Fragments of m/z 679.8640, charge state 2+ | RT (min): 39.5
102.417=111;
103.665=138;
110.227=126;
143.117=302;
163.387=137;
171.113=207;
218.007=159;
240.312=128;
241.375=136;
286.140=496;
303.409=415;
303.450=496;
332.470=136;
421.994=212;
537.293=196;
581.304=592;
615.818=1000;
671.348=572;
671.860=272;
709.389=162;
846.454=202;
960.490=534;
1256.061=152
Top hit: GIDINHKYDRK
Probability: 99%
PTMs: none
Formula: C59H95N19O18
Theoretical neutral mass: 1357.7102 Da
Error: +2.4 ppm
Matched intensity: 47%
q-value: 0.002
Protein: Large ribosomal subunit protein eL18 (Dvir\GJ13360, B4LI71)
Location: 2-12
Species: Drosophila virilis
Peak assignments:
- y4, 581.304
- y5 +K, 709.389
- y6 +H, 846.454
- y7 +N, 960.490
- y8++ +I, 537.293
- b2 +GI, 171.113
- b3 +D, 286.140
- a2, 143.117
- prec-NH3++, 671.348

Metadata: Species: Drosophila virilis. The study asks how the dosage compensation complex selects X-chromosome binding sites in Drosophila virilis compared with D. melanogaster. FLAG-tagged virilis MSL2 was affinity-purified and its interacting proteins identified by label-free mass spectrometry against FLAG-only control pull-downs, with 4 biological replicates each. Sample conditions: treatment: FLAG-only control pull-down; extract: anti-FLAG affinity purification, on-bead tryptic digest. Proteins were proteolysed with trypsin. For these measurements the instrument was Q Exactive HF and fragmentation was done by HCD.